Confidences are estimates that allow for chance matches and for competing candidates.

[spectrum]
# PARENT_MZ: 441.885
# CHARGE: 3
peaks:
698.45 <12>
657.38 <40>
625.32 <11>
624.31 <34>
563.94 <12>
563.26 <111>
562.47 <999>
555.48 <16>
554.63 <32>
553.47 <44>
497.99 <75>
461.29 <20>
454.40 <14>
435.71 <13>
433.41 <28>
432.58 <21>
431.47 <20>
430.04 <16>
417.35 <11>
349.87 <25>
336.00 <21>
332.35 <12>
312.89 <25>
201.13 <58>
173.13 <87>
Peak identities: 497.99 y8^2; 562.47 y9^2 +E; 201.13 b2 +SI; 553.47 y9-H2O^2; 173.13 a2
Sequence: SIESIMDMNKR (0.90)
Calculated mass: 1322.6323 Da | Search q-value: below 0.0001

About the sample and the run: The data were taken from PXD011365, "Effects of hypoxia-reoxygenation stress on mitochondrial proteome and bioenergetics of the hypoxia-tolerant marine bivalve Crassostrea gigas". Taxonomy: Magallana gigas. Conditions of this sample: material: gill mitochondria; extract: phosphoprotein-enriched mitochondrial proteins. The protein sample was treated with trypsin for digestion. The fragment scans are low resolution (about ±0.5 m/z).